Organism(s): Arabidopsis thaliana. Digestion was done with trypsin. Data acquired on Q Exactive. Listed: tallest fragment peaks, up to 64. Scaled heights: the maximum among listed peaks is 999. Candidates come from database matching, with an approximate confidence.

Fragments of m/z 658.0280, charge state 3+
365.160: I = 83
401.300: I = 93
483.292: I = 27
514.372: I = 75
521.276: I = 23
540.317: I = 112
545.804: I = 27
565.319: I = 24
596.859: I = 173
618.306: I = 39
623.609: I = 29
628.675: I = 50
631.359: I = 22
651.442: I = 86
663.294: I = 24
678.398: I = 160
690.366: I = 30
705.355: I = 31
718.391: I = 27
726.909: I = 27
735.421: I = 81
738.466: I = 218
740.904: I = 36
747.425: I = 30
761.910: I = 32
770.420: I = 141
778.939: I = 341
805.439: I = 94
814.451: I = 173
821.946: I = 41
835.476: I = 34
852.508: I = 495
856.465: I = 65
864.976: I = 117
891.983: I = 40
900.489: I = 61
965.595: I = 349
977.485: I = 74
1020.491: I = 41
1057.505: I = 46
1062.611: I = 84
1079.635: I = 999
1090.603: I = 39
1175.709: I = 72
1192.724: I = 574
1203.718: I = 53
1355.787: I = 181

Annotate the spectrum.
1079.635 → y9
1192.724 → y10
852.508 → y7
965.595 → y8
778.939 → y13++
738.466 → y6
1355.787 → y11
814.451 → y14++
596.859 → y10++
678.398 → y11++
770.420 → y13-NH3++
864.976 → y15++
540.317 → y9++
805.439 → y14-H2O++
651.442 → y5
1062.611 → y9-NH3
735.421 → y12++
514.372 → y4
1175.709 → y10-NH3
856.465 → y15-NH3++
900.489 → y16++
891.983 → y16-NH3++
835.476 → y7-NH3
483.292 → y8++
726.909 → y12-NH3++

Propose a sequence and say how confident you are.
{"ATATASNYLNLNSHLILR": "99%"}

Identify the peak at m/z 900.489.
The ion y16++ accounts for m/z 900.489: the last 16 residues (ATASNYLNLNSHLILR), charge 2+.

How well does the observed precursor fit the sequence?
The calculated m/z equals 658.0252; accordingly, the error equals +4.3 ppm.

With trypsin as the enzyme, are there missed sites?
Missed sites: 0.

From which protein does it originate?
Bifunctional D-cysteine desulfhydrase/1-aminocyclopropane-1-carboxylate deaminase, mitochondrial (DCD, F4HYF3), residues 125 to 142 (shared; other genes: 3).